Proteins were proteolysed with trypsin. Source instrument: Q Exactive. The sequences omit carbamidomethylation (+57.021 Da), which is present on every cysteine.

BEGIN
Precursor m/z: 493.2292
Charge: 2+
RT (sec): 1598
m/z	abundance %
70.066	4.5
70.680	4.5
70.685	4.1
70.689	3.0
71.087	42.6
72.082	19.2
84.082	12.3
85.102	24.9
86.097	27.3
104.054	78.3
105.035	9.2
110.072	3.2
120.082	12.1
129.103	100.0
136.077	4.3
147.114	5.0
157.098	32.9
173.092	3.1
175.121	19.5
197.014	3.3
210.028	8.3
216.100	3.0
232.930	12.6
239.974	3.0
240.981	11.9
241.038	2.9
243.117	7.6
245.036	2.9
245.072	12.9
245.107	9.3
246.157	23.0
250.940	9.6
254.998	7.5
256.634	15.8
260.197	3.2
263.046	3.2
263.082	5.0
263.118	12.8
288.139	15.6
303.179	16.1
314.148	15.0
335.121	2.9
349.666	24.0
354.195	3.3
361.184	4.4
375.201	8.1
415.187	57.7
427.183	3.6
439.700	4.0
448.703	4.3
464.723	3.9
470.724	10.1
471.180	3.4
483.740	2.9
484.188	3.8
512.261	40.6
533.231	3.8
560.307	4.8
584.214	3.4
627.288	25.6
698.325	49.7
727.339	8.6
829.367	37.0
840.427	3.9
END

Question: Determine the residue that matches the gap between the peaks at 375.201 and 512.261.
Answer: Delta = 137.060; match: histidine (H) (residue mass 137.059).

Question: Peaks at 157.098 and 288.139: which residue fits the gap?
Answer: Difference 131.041, in line with methionine (M) (residue mass 131.040).

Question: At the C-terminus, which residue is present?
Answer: Residue: arginine (R).

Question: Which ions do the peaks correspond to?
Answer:
- 175.121: y1 +R
- 246.157: y2 +A
- 375.201: y3 +E
- 512.261: y4 +H
- 256.634: y4^2+
- 627.288: y5 +D
- 314.148: y5^2+
- 698.325: y6 +A
- 349.666: y6^2+
- 829.367: y7 +M
- 415.187: y7^2+
- 464.723: y8^2+ +V
- 157.098: b2 +GV
- 288.139: b3 +M
- 129.103: a2
- 72.082: immonium V
- 104.054: immonium M
- 110.072: immonium H

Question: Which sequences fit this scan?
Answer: GVMADHEAR (confident)

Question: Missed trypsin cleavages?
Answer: None present.

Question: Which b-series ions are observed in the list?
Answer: b2 and b3.

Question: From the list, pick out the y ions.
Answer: y1, y2, y3, y4, y5, y6, y7 and y8.

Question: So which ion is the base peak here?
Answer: mz=129.103; ion=a2; description=the first 2 residues (GV), charge 1+, minus CO